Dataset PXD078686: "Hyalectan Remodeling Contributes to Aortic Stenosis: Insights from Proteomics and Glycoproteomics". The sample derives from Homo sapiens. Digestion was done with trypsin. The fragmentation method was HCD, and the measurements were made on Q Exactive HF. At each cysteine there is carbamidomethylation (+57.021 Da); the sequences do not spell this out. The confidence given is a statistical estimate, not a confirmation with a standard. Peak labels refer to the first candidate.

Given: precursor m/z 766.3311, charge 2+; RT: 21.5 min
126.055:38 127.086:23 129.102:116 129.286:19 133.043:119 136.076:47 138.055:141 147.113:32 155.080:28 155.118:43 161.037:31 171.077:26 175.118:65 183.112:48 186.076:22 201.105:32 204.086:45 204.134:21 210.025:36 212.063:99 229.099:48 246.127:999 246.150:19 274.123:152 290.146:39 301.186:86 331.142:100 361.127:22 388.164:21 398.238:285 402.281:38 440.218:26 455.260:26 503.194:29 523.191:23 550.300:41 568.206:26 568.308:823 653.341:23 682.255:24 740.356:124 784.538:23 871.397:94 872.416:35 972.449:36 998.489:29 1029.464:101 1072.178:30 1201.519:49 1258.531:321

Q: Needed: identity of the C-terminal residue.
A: K = lysine.

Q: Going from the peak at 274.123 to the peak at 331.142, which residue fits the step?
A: For a gap of 57.019, the match is glycine (G), with residue mass 57.021.

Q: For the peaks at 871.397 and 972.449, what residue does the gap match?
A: Here the gap is 101.052, a match for threonine (T) with its residue mass of 101.048.

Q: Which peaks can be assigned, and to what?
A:
- 147.113: y(1)
- 204.134: y(2)
- 301.186: y(3)
- 398.238: y(4)
- 455.260: y(5)
- 568.308: y(6)
- 740.356: y(8)
- 871.397: y(9)
- 972.449: y(10)
- 1029.464: y(11)
- 1201.519: y(13)
- 1258.531: y(14)
- 274.123: b(2)
- 331.142: b(3)
- 388.164: b(4)
- 503.194: b(5)
- 129.102: y(1)-H2O
- 133.043: a(1)
- 246.127: a(2)
- 127.086: internal-GP-CO
- 155.080: internal-GP
- 171.077: internal-P[Oxidation]G

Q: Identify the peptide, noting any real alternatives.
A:
1. CIGGDGTMGDP[Oxidation]GPPGK 0.99